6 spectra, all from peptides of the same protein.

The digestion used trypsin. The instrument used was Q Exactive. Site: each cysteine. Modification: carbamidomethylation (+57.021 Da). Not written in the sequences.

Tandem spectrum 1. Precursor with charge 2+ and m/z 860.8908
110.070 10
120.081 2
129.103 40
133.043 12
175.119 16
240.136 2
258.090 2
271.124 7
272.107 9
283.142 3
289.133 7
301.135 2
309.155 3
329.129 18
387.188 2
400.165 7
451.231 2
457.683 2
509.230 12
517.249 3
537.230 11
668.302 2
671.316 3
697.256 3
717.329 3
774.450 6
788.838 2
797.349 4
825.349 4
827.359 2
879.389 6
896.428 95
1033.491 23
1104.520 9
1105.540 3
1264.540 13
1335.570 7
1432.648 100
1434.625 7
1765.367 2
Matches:
* KCPACAHPQGYFER [99%]
Labelled peaks: 1432.648 is y12 | 896.428 is y7 | 1033.491 is y8 | 329.129 is CPA internal | 175.119 is y1 | 1264.540 is y10 | 133.043 is immonium C(cam) | 110.070 is immonium H | 1104.520 is y9 | 272.107 is b2-NH3 | 289.133 is b2 | 400.165 is PACA internal | 271.124 is b2-H2O | 879.389 is y7-NH3 | 825.349 is b7 | 517.249 is y8^2 | 671.316 is y5 | 283.142 is PQG internal | 258.090 is CP internal | 668.302 is y11^2 | 451.231 is y3 | 120.081 is immonium F

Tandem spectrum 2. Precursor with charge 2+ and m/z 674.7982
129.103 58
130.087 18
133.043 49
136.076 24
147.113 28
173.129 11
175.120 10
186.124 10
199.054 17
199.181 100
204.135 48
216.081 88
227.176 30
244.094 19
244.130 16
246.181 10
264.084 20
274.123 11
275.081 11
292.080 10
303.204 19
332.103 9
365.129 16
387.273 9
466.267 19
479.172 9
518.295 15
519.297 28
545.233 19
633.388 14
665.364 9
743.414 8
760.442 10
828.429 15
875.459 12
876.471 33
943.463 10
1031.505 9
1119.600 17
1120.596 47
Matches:
* CMNCGFIYVGK [99%]
Labelled peaks: 129.103 is y1-H2O | 133.043 is a1 | 204.135 is y2 | 147.113 is y1 | 136.076 is immonium Y | 264.084 is a2 | 466.267 is y4 | 303.204 is y3 | 130.087 is y1-NH3 | 365.129 is CGF internal | 186.124 is y2-H2O | 292.080 is b2 | 332.103 is NCG internal | 479.172 is NCGF internal

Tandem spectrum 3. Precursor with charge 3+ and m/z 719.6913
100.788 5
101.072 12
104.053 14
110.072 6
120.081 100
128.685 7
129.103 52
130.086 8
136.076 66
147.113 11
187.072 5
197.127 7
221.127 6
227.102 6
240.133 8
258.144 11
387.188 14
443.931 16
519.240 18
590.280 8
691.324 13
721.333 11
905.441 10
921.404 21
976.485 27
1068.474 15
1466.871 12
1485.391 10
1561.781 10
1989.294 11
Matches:
* KEGFMQIAAIFTETADQEK [99%]
Labelled peaks: 120.081 is immonium F | 129.103 is y1-H2O | 976.485 is b9 | 921.404 is y8 | 519.240 is y4 | 1068.474 is y9 | 387.188 is y3-NH3 | 104.053 is immonium M | 691.324 is y6 | 101.072 is immonium Q | 258.144 is b2 | 721.333 is b6 | 147.113 is y1 | 905.441 is b8 | 240.133 is b2-H2O | 590.280 is y5 | 130.086 is y1-NH3 | 187.072 is EG internal

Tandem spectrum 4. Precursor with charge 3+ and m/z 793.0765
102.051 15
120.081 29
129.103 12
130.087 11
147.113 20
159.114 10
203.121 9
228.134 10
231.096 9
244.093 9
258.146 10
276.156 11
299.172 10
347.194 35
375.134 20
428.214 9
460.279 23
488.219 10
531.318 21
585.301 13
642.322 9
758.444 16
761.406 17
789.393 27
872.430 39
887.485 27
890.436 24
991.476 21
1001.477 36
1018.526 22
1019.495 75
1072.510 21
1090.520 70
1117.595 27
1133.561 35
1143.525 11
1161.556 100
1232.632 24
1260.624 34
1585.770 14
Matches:
* VAREEGFTEAAVVMENIAIAEK [99%]
Labelled peaks: 1161.556 is b11 | 1090.520 is b10 | 872.430 is b8-H2O | 1001.477 is b9-H2O | 347.194 is y3 | 1133.561 is a11 | 1260.624 is b12 | 120.081 is immonium F | 1117.595 is y10 | 887.485 is y8 | 789.393 is b7 | 890.436 is b8 | 1232.632 is a12 | 460.279 is y4 | 1018.526 is y9 | 531.318 is y5 | 1072.510 is b10-H2O | 147.113 is y1 | 375.134 is MEN internal | 758.444 is y7 | 585.301 is b5 | 129.103 is y1-H2O | 276.156 is y2 | 130.087 is y1-NH3 | 258.146 is y2-H2O | 299.172 is NIA internal | 228.134 is NI internal | 488.219 is MENI internal | 642.322 is b6 | 244.093 is EN internal | 231.096 is TE internal | 428.214 is ENIA internal

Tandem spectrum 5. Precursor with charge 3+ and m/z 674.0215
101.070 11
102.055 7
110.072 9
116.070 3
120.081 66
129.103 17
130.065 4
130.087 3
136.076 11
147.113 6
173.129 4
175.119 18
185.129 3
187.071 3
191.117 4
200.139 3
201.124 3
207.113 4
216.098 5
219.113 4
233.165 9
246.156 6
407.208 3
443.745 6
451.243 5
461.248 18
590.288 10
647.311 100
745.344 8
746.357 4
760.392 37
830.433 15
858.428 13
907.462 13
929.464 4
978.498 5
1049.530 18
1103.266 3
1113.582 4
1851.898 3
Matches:
* GSQTEKNIIAAFIGESQAR [99%]
Labelled peaks: 647.311 is y6 | 120.081 is immonium F | 760.392 is y7 | 1049.530 is y10 | 175.119 is y1 | 461.248 is y4 | 830.433 is a8 | 907.462 is y8 | 858.428 is b8 | 101.070 is immonium Q | 590.288 is y5 | 745.344 is b7 | 102.055 is immonium E | 246.156 is y2 | 216.098 is SQ internal | 978.498 is y9 | 191.117 is AF-CO internal | 219.113 is AF internal | 1113.582 is b11 | 185.129 is IA internal | 187.071 is GE internal

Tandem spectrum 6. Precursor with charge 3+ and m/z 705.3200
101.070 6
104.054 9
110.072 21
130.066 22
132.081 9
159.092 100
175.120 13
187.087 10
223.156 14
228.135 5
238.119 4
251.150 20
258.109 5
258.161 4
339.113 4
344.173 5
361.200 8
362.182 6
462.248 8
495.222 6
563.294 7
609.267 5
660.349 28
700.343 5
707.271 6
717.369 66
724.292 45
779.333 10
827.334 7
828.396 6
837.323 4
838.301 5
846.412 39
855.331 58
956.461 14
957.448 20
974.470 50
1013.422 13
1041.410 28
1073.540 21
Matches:
* HLEDNDMWVQEGPTTWR [99%]
Labelled peaks: 159.092 is immonium W | 717.369 is y6 | 855.331 is b7 | 974.470 is y8 | 724.292 is b6 | 846.412 is y7 | 660.349 is y5 | 1041.410 is b8 | 1073.540 is y9 | 110.072 is immonium H | 251.150 is b2 | 957.448 is y8-NH3 | 956.461 is y8-H2O | 223.156 is a2 | 1013.422 is a8 | 175.120 is y1 | 104.054 is immonium M | 361.200 is y2 | 462.248 is y3 | 563.294 is y4 | 827.334 is a7 | 362.182 is b3-H2O | 707.271 is b6-NH3 | 495.222 is b4 | 101.070 is immonium Q | 828.396 is y7-H2O | 258.109 is QE internal | 228.135 is VQ internal | 609.267 is b5 | 700.343 is y6-NH3 | 344.173 is y2-NH3 | 838.301 is b7-NH3 | 837.323 is b7-H2O

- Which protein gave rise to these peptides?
  Rubrerythrin (rbr, A0A0B7GXI4, Treponema phagedenis).

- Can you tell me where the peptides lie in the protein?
  GSQTEKNIIAAFIGESQAR (6-24), KEGFMQIAAIFTETADQEK (36-54), VAREEGFTEAAVVMENIAIAEK (108-129), HLEDNDMWVQEGPTTWR (141-157), CMNCGFIYVGK (158-168), KCPACAHPQGYFER (173-186).

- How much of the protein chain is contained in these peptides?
  53% of the protein: 102 of 191 residues.